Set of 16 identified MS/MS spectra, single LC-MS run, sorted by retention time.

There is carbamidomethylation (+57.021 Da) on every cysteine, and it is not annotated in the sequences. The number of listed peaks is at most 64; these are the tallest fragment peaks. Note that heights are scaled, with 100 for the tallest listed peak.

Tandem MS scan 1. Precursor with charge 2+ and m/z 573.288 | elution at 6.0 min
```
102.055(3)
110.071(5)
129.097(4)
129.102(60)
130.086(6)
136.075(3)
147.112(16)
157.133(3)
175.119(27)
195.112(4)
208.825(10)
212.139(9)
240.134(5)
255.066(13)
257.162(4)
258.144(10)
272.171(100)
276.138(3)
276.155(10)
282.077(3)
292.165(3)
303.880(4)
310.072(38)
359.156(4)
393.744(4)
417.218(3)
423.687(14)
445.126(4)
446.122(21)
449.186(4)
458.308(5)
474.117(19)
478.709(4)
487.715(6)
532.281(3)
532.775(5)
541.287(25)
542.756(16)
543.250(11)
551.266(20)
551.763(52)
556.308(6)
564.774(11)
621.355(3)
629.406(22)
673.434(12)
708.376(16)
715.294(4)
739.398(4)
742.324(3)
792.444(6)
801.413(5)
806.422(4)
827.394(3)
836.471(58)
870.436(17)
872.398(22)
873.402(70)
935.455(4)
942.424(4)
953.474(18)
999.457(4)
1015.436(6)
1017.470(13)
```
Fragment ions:
129.102: y1-H2O
541.287: parent-CH4SO^2
953.474: y8-CH4SO
147.112: y1
1017.470: y8
564.774: parent-NH3^2
276.155: y2
258.144: y2-H2O
212.139: b2-CH4SO
130.086: y1-NH3
739.398: y6
806.422: b7-CH4SO
999.457: b8
742.324: b6
102.055: imm(E)
136.075: imm(Y)
276.138: b2
Leading candidate: KM(+15.99)MATYKEK (90%)

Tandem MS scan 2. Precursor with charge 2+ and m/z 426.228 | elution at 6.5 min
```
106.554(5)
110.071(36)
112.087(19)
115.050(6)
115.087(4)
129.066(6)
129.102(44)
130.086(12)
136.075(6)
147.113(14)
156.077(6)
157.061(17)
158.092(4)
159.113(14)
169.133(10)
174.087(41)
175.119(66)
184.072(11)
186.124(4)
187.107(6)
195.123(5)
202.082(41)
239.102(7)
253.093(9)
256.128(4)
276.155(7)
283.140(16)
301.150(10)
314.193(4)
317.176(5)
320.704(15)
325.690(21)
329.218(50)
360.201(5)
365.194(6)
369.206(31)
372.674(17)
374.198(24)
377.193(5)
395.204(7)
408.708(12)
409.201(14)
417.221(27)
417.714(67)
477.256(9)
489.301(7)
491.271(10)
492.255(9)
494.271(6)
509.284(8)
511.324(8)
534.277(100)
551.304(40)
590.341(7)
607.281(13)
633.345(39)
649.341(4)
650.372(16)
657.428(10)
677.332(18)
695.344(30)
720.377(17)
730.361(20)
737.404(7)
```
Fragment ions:
534.277: y4-NH3
417.714: parent-NH3^2
175.119: y1
174.087: a2
202.082: b2
551.304: y4
633.345: y5-NH3
369.206: y6^2
417.221: parent-H2O^2
325.690: y5^2
112.087: imm(R-NH3)
677.332: b6
720.377: y6-NH3
650.372: y5
283.140: b3-H2O
159.113: int(SV-CO)
184.072: b2-H2O
301.150: b3
477.256: y3-NH3
276.155: y4^2
737.404: y6
187.107: int(SV)
136.075: imm(Y)
360.201: y6-H2O^2
377.193: int(GYR)
317.176: y5-NH3^2
649.341: a6
158.092: y1-NH3
314.193: y2-NH3
Leading candidate: NSVGYRR (90%)

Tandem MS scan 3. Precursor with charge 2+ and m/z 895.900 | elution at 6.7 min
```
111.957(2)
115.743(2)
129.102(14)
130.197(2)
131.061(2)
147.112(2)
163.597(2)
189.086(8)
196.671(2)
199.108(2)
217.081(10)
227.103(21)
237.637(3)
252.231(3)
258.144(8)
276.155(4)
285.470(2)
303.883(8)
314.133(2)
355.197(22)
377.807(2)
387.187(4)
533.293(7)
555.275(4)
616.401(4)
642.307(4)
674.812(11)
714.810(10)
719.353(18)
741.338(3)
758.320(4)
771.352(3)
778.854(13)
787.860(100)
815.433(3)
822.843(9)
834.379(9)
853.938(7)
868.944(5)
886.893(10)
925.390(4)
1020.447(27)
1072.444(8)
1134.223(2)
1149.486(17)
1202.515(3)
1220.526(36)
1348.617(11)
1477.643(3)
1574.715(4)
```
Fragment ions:
787.860: y14^2
1220.526: y11
1020.447: y9
355.197: int(PEK)
227.103: int(EP)
719.353: y6
1149.486: y10
129.102: y1-H2O
778.854: y14-H2O^2
1348.617: y12
674.812: y12^2
886.893: parent-H2O^2
217.081: b2
834.379: y7
822.843: b15^2
258.144: y2-H2O
189.086: a2
1072.444: b10
533.293: y4
642.307: b6
387.187: y3-H2O
276.155: y2
758.320: b14^2
1574.715: y14
555.275: int(PEKAE)
771.352: b7
1202.515: y11-H2O
1477.643: y13
199.108: int(EP-CO)
147.112: y1
314.133: b3
Leading candidate: SEPEKAEGEDGEKEEK (99%)

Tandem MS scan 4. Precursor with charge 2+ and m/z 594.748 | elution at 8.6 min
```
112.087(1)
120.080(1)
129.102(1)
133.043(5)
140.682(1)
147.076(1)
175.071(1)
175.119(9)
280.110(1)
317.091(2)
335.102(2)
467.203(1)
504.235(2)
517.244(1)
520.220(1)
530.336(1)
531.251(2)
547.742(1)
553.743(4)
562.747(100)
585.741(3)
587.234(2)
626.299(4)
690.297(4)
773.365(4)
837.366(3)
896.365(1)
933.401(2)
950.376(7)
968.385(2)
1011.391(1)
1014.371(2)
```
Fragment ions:
562.747: parent-CH4SO^2
175.119: y1
950.376: b9-CH4SO
133.043: imm(C(cam))
690.297: y6-NH3
585.741: parent-H2O^2
837.366: y7-NH3
317.091: b3-H2O
335.102: b3
1014.371: b9
175.071: b2
112.087: imm(R-NH3)
147.076: a2
120.080: imm(F)
Leading candidate: SSCFGGRM(+15.99)DR (90%)

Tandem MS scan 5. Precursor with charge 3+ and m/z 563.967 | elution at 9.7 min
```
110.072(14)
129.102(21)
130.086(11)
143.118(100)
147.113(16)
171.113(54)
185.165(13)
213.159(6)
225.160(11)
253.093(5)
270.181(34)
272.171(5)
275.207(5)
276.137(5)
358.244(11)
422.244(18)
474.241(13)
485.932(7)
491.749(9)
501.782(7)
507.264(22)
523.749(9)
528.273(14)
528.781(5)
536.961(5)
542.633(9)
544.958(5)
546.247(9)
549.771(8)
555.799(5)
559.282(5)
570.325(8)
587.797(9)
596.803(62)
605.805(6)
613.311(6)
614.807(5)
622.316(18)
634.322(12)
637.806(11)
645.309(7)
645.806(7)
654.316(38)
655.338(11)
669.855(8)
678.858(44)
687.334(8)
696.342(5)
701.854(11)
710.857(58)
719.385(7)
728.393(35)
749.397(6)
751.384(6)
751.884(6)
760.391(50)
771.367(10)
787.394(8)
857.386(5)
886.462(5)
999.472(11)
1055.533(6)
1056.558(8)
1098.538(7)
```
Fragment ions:
143.118: a2
596.803: y10^2
710.857: y12^2
171.113: b2
760.391: y13^2
678.858: y12-CH4SO^2
654.316: y11^2
728.393: y13-CH4SO^2
270.181: b3
507.264: y13^3
129.102: y1-H2O
622.316: y11-CH4SO^2
422.244: y3
147.113: y1
110.072: imm(H)
528.273: y9^2
185.165: int(LV-CO)
474.241: y12^3
634.322: y5
358.244: y3-CH4SO
130.086: y1-NH3
701.854: y12-H2O^2
542.633: parent-CH4SO^3
587.797: y10-H2O^2
570.325: y5-CH4SO
1056.558: b10
645.806: y11-NH3^2
645.309: y11-H2O^2
1055.533: y9
213.159: int(LV)
751.884: y13-NH3^2
751.384: y13-H2O^2
275.207: y2
544.958: y14^3
276.137: int(M(+15.99)K)
253.093: int(DH)
Leading candidate: GLVLDHGARHPDM(+15.99)KK (99%)

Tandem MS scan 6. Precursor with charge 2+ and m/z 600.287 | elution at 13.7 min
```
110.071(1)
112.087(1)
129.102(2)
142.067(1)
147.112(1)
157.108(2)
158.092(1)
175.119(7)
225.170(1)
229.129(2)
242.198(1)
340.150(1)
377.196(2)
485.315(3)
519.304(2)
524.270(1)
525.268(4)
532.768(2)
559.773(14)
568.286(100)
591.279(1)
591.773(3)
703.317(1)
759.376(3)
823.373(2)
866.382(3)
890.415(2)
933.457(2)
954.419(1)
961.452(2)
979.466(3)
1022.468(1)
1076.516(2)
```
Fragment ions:
568.286: parent-CH4SO^2
175.119: y1
591.773: parent-NH3^2
979.466: y8-CH4SO
759.376: b6-CH4SO
866.382: y7-CH4SO
961.452: b8-CH4SO
377.196: y3
823.373: b6
157.108: y1-H2O
890.415: b7-CH4SO
229.129: y2-NH3
112.087: imm(R-NH3)
954.419: b7
158.092: y1-NH3
591.279: parent-H2O^2
242.198: a2
703.317: y6-CH4SO
Leading candidate: RIYNM(+15.99)EMAR (90%)

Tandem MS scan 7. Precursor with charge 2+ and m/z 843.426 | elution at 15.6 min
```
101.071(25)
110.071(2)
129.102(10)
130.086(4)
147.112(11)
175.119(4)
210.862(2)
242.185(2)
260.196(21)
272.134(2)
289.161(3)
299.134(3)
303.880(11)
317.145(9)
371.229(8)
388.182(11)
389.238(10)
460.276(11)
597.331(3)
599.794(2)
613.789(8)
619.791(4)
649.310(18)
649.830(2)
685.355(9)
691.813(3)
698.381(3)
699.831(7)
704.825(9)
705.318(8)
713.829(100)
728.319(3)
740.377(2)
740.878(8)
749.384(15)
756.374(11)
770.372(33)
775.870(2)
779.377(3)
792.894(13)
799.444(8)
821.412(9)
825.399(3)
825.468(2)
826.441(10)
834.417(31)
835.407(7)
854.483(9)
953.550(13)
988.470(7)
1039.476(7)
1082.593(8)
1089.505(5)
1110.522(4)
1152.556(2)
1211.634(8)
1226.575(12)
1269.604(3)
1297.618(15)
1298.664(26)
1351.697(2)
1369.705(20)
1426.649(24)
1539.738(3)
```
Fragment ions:
713.829: b13^2
770.372: b14^2
834.417: parent-H2O^2
1298.664: y11
101.071: imm(Q)
1426.649: b13
260.196: y2
1369.705: y12
649.310: b12^2
749.384: y13^2
1297.618: b12
792.894: y14^2
953.550: y8
1226.575: b11
460.276: y4
147.112: y1
388.182: b4
389.238: y3
129.102: y1-H2O
685.355: y12^2
317.145: b3
704.825: b13-H2O^2
854.483: y7
705.318: b13-NH3^2
1211.634: y10
1082.593: y9
613.789: b11^2
371.229: y3-H2O
740.878: y13-NH3^2
988.470: b9
1089.505: b10
130.086: y1-NH3
1539.738: b14
698.381: y6
299.134: b3-H2O
597.331: y5
740.377: y13-H2O^2
242.185: y2-H2O
1351.697: y12-H2O
110.071: imm(H)
Leading candidate: TSQASEEVRTHAEIK (99%)

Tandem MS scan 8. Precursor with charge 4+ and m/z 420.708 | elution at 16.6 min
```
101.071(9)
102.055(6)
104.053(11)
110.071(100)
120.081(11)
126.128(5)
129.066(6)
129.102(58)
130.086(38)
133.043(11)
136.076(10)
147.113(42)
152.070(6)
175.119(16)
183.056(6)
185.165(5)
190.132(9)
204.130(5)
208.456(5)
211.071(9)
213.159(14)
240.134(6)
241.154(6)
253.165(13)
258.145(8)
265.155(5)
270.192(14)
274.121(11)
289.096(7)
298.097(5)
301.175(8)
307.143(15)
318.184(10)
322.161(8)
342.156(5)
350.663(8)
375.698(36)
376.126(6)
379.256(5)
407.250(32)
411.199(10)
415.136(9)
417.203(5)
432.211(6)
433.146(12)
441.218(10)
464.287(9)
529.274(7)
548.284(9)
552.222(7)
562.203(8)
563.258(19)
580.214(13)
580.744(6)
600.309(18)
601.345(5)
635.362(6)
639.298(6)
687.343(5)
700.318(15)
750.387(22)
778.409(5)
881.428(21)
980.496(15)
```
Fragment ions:
110.071: imm(H)
129.102: y1-H2O
147.113: y1
130.086: y1-NH3
375.698: b6^2
407.250: b3
750.387: b6
881.428: b7
563.258: y4
980.496: b8
700.318: y5
270.192: b2
253.165: b2-NH3
133.043: imm(C(cam))
104.053: imm(M)
441.218: b7^2
318.184: b5^2
101.071: imm(Q)
258.145: y2-NH3
350.663: y5^2
289.096: int(CQ)
635.362: b5
639.298: b10^2
432.211: b7-H2O^2
580.744: y9^2
298.097: int(HC)
204.130: b3^2
379.256: a3
Leading candidate: IRHLDDMVHCQQK (99%)

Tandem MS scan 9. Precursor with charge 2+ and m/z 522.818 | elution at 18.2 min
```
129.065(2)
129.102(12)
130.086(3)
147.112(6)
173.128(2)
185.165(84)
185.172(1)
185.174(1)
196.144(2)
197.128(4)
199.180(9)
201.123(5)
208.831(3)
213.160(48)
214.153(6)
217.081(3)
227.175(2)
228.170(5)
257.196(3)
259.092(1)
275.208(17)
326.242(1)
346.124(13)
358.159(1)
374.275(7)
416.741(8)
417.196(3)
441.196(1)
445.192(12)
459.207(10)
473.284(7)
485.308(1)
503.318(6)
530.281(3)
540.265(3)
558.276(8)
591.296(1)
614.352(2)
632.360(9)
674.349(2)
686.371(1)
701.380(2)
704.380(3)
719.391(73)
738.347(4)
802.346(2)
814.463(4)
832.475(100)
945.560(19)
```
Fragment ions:
832.475: y7
185.165: a2
719.391: y6
213.160: b2
945.560: y8
275.208: y2
346.124: int(SEE)
129.102: y1-H2O
445.192: int(SEEV)
459.207: int(ISEE)
199.180: int(LI-CO)
632.360: y5
416.741: y7^2
473.284: y8^2
374.275: y3
503.318: y4
147.112: y1
201.123: int(IS)
228.170: int(VK)
814.463: y7-H2O
217.081: int(SE)
130.086: y1-NH3
257.196: y2-H2O
701.380: y6-H2O
227.175: int(LI)
173.128: int(IS-CO)
614.352: y5-H2O
358.159: int(EEV)
259.092: int(EE)
326.242: b3
485.308: y4-H2O
Leading candidate: VLISEEVKK (99%)

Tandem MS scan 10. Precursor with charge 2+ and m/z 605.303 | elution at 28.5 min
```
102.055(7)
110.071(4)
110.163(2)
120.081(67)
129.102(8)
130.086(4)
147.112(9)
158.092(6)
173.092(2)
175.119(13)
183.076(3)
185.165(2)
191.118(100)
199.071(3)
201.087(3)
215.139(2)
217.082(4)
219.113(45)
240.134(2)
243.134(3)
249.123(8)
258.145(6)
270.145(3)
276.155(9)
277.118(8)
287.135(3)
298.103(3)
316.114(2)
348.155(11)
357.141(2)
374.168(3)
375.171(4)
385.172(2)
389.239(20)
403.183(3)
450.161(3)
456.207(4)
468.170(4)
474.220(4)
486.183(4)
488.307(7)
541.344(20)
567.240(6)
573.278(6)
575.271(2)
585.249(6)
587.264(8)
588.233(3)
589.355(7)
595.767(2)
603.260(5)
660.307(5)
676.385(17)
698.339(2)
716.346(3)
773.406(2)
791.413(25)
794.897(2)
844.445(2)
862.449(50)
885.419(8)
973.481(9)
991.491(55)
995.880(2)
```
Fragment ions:
191.118: a2
120.081: imm(F)
991.491: y9
862.449: y8
219.113: b2
791.413: y7
389.239: y3
676.385: y6
348.155: b3
147.112: y1
276.155: y2
973.481: y9-H2O
277.118: int(FE)
129.102: y1-H2O
249.123: int(FE-CO)
102.055: imm(E)
488.307: y4
589.355: y5
258.145: y2-H2O
130.086: y1-NH3
298.103: int(EAD-H2O)
243.134: int(IE)
403.183: int(DSTV)
183.076: int(EA-H2O)
201.087: int(EA)
173.092: int(EA-CO)
215.139: int(IE-CO)
316.114: int(EAD)
773.406: y7-H2O
844.445: y8-H2O
Leading candidate: AFEADSTVIEK (99%)

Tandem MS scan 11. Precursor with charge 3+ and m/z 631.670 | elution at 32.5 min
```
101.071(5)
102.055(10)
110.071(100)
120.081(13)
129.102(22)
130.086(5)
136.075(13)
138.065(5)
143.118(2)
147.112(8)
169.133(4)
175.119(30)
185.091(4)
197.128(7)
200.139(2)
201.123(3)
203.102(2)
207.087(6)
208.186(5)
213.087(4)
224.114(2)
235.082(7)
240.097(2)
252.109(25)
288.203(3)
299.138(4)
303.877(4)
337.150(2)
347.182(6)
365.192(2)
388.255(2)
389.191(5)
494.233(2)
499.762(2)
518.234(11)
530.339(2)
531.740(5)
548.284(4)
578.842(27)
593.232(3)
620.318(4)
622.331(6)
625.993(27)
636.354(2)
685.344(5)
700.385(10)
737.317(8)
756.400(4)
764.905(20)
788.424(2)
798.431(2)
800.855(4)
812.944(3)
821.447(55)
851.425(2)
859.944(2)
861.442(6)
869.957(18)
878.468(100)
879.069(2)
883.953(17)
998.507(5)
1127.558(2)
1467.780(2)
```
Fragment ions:
878.468: y14^2
110.071: imm(H)
821.447: y13^2
175.119: y1
625.993: parent-NH3^3
578.842: y9^2
252.109: b2
764.905: y12^2
869.957: y14-NH3^2
102.055: imm(E)
700.385: y11^2
737.317: b6
235.082: b2-NH3
347.182: b3-H2O
101.071: imm(Q)
636.354: y10^2
530.339: y4
494.233: b4
788.424: y6
365.192: b3
859.944: b14^2
224.114: a2
851.425: b14-NH3^2
Leading candidate: HNLEQDLVREELNKR (99%)

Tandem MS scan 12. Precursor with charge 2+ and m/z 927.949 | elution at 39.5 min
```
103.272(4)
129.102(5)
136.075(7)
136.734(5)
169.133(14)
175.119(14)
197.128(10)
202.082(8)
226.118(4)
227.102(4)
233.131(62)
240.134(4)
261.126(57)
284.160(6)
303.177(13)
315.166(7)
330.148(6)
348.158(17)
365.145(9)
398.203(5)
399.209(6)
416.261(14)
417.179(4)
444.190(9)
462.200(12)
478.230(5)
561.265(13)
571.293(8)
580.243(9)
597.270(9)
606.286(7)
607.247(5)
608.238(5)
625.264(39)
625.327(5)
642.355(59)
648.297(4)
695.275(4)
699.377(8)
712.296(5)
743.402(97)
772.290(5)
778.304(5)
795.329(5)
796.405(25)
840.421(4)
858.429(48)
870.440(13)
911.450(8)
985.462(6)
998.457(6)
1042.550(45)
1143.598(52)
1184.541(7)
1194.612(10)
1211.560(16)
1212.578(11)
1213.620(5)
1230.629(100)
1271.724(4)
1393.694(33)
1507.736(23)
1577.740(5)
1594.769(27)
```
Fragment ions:
1230.629: y11
743.402: y6
233.131: a2
642.355: y5
261.126: b2
1143.598: y10
858.429: y7
1042.550: y9
625.264: b5
1393.694: y12
1594.769: y14
1507.736: y13
348.158: b3
416.261: y3
175.119: y1
303.177: y2
561.265: b5-CH4SO
462.200: b4
197.128: b2-CH4SO
365.145: int(SNY)
597.270: a5
444.190: b4-H2O
911.450: y8-H2O
202.082: int(SN)
136.075: imm(Y)
315.166: int(LSN)
330.148: b3-H2O
284.160: b3-CH4SO
1577.740: y14-NH3
795.329: b7-H2O
625.327: y5-NH3
478.230: int(LSNY)
712.296: b6
608.238: b5-NH3
607.247: b5-H2O
398.203: b4-CH4SO
227.102: int(PE)
840.421: y7-H2O
648.297: b6-CH4SO
695.275: b6-NH3
Leading candidate: M(+15.99)LSNYSTIADTPEIQR (99%)

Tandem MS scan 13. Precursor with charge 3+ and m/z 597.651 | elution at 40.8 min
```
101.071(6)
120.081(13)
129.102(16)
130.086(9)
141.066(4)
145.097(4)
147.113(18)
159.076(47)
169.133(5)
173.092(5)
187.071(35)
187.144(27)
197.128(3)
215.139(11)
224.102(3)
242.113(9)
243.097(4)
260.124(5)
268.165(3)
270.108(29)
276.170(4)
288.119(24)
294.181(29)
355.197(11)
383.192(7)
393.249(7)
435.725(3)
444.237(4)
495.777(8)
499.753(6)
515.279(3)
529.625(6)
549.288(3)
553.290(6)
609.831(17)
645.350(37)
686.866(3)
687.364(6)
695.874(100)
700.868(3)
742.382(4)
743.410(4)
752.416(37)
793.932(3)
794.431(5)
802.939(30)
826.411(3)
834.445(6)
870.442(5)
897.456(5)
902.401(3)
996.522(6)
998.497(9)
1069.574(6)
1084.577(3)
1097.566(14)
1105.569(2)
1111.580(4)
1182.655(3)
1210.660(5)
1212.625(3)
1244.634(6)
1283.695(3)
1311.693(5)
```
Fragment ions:
695.874: y12^2
159.076: a2
645.350: y11^2
752.416: y13^2
187.071: b2
802.939: y14^2
270.108: b3-H2O
294.181: y2
187.144: int(TL-CO)
288.119: b3
147.113: y1
609.831: y10^2
129.102: y1-H2O
120.081: imm(F)
215.139: int(TL)
130.086: y1-NH3
495.777: y8^2
393.249: y3
383.192: b4-H2O
687.364: y12-NH3^2
101.071: imm(Q)
553.290: y9^2
834.445: y7
260.124: a3
173.092: int(AT)
794.431: y14-NH3^2
276.170: y2-H2O
743.410: y13-H2O^2
145.097: int(AT-CO)
793.932: y14-H2O^2
197.128: y3^2
686.866: y12-H2O^2
1105.569: y9
Leading candidate: DATLTALDRGQQQVFK (99%)

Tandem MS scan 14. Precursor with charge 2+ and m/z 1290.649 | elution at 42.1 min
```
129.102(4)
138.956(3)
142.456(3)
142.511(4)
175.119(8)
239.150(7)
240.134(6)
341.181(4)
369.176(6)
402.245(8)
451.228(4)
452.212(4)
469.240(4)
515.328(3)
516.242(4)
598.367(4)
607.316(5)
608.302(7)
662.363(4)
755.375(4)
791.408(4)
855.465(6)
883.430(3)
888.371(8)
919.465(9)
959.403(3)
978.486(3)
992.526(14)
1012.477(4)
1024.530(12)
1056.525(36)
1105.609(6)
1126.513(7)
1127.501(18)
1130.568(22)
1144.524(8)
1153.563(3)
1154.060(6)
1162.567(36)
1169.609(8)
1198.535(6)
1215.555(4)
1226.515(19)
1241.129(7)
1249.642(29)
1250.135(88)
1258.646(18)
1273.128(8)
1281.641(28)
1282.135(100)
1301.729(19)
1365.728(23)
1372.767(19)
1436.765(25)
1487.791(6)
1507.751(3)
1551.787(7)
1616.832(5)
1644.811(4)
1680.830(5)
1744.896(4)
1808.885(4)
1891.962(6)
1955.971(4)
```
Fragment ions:
1282.135: parent-NH3^2
1162.567: y21^2
1056.525: y9
1281.641: parent-H2O^2
1436.765: y13
1365.728: y12
1130.568: y21-CH4SO^2
1372.767: y13-CH4SO
1301.729: y12-CH4SO
1258.646: parent-CH4SO^2
1127.501: b10-NH3
992.526: y9-CH4SO
919.465: y8
1144.524: b10
1169.609: y10
402.245: y4
175.119: y1
239.150: b2-H2O
608.302: b6-NH3
1551.787: y14
1126.513: b10-H2O
1487.791: y14-CH4SO
1105.609: y10-CH4SO
855.465: y8-CH4SO
240.134: b2-NH3
1891.962: y17-CH4SO
1198.535: b11-NH3
369.176: int(PDGV)
1154.060: y21-NH3^2
1616.832: y15-CH4SO
1680.830: y15
607.316: b6-H2O
341.181: int(KPD)
1955.971: y17
452.212: b4-NH3
451.228: b4-H2O
469.240: b4
598.367: y6-CH4SO
1215.555: b11
755.375: b7-NH3
662.363: y6
791.408: y7
1644.811: b15-NH3
1808.885: y16
516.242: int(PDGVF)
1012.477: b9-NH3
1744.896: y16-CH4SO
515.328: y5
1507.751: b14-NH3
978.486: y17^2
1153.563: y21-H2O^2
883.430: b8-NH3
Leading candidate: QKPDGVFQEDAPVIHQEM(+15.99)IGGLR (99%)

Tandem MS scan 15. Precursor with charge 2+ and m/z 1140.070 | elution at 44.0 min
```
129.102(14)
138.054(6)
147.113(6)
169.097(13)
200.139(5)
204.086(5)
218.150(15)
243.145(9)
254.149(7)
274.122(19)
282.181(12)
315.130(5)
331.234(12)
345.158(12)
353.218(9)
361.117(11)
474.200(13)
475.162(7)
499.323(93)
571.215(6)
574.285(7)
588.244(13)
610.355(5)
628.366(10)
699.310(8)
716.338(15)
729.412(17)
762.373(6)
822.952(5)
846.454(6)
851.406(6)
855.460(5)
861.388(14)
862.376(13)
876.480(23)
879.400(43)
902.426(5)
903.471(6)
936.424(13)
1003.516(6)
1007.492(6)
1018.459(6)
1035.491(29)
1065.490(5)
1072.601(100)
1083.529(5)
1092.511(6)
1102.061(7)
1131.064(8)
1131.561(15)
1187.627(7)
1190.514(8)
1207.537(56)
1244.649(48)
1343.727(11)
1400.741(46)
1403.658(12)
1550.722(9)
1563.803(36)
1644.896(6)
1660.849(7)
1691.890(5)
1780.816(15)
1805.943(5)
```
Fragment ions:
1072.601: y10
499.323: y5
1207.537: b11
1244.649: y12
1400.741: y14
879.400: b7
1563.803: y15
1035.491: b9
876.480: y8
274.122: b2
729.412: y7
1780.816: b16
218.150: y2
1131.561: parent-NH3^2
716.338: b6
861.388: b7-H2O
129.102: y1-H2O
169.097: int(PA)
588.244: b5
474.200: b4
862.376: b7-NH3
936.424: b8
345.158: b3
1403.658: b13
282.181: int(PAI)
331.234: y3
1343.727: y13
361.117: int(CAE)
628.366: y6
353.218: int(PAIA)
1550.722: b14
243.145: int(NK)
699.310: b6-NH3
1190.514: b11-NH3
1131.064: parent-H2O^2
1187.627: y11
574.285: int(PVFTE)
475.162: int(CAEN)
1007.492: a9
147.113: y1
1092.511: b10
1003.516: y19^2
846.454: y16^2
1018.459: b9-NH3
571.215: b5-NH3
903.471: y17^2
851.406: a7
610.355: y6-H2O
1691.890: y16
200.139: y2-H2O
315.130: int(AEN)
1083.529: y20^2
1805.943: y17
Leading candidate: ICAENKYGVGDPVFTEPAIAK (99%)

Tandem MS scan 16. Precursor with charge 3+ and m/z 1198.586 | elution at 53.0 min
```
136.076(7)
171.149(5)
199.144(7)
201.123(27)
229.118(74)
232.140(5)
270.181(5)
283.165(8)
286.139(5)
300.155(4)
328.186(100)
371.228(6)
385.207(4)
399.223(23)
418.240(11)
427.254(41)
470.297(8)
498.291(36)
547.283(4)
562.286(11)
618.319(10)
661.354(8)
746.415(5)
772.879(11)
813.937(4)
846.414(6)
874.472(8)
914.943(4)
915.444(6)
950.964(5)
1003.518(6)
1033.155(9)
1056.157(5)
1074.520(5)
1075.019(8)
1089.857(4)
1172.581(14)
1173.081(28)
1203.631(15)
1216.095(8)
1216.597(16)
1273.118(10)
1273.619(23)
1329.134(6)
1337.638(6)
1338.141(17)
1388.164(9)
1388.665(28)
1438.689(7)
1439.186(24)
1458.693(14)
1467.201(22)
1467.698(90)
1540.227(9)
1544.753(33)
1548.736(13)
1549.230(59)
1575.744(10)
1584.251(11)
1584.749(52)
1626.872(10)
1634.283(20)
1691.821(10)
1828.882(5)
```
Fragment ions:
328.186: b3
229.118: b2
427.254: b4
498.291: b5
1544.753: y14
1173.081: y21^2+i
1388.665: y25^2+i
201.123: a2
1273.619: y23^2+i
1467.201: y27^2
1338.141: y24^2+i
1216.597: y22^2+i
1203.631: y11
1172.581: y21^2
1458.693: y27-NH3^2
1548.736: y28^2
772.879: y14^2
418.240: y4
1584.251: y29^2
1273.118: y23^2
1691.821: y15
1575.744: y29-NH3^2
618.319: y6
1388.164: y25^2
1540.227: y28-NH3^2
874.472: y8
661.354: b6
470.297: a5
1075.019: y19^2+i
1216.095: y22^2
136.076: imm(Y)
1438.689: y26^2
199.144: int(VV)
846.414: y15^2
915.444: y16^2+i
1003.518: y9
1337.638: y24^2
1329.134: y24-NH3^2
1074.520: y19^2
1828.882: y16
270.181: int(VVA)
232.140: y2
171.149: int(VV-CO)
746.415: y7
547.283: y5
914.943: y16^2
385.207: int(SPVT)
Leading candidate: DLVVAYGTTENSPVTFAHFPEDTVEQKAESVGR (99%)

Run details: Sample from Homo sapiens. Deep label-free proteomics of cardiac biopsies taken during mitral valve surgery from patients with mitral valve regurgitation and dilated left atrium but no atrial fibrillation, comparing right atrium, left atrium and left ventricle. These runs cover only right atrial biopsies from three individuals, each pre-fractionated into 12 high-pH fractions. Tissue homogenized, TCA precipitated, reduced/alkylated, Lys-C/trypsin in-solution digest, C18 SepPak desalting, high-pH reversed-phase prefractionation into 12 fractions; nano-LC C18 1 h gradient, Q Exactive HF, positive ESI, data-dependent Top12 HCD. The sample: material: right atrium biopsy; clinical group: mitral valve regurgitation; fraction: 1. Proteins were digested with trypsin. The technique used to fragment the peptides was HCD.